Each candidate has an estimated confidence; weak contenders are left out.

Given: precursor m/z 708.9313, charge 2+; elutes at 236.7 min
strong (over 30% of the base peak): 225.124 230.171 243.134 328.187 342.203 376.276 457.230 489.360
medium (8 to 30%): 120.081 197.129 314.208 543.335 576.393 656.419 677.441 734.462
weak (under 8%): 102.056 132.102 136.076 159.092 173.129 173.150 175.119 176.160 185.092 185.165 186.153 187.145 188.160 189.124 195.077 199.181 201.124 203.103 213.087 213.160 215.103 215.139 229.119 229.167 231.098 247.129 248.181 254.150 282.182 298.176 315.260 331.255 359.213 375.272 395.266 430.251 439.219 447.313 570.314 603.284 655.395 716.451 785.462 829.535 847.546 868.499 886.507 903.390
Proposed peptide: [Acetyl]-SIVDLLGTSLK[TMT6plex], high, 99%
Modifications: acetylation on the N-terminus and a TMT 6/10/11-plex tag on K11 | Molecular formula: C61[13C]4H114N13[15N]O20 | Precursor mass error: +3.0 ppm | Intensity explained: 78% | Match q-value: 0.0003 | Precursor neutral mass: 1415.848 Da
Matched peaks:
- 102.056: a1
- 173.129: internal SL-CO
- 185.165: internal IV-CO
- 201.124: internal SL
- 213.160: internal IV
- 215.103: internal VD
- 215.139: a2
- 225.124: b2-H2O
- 229.119: internal DL
- 230.171: cleaved tag
- 243.134: b2
- 314.208: a3
- 328.187: internal IVD
- 342.203: b3
- 376.276: y1
- 439.219: b4-H2O
- 457.230: b4
- 489.360: y2
- 570.314: b5
- 576.393: y3
- 677.441: y4
- 716.451: y5-H2O
- 734.462: y5
- 829.535: y6-H2O
- 847.546: y6

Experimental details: The sample originates from Emiliania huxleyi. Digestion enzyme: trypsin. Run on Q Exactive HF, fragmented with HCD.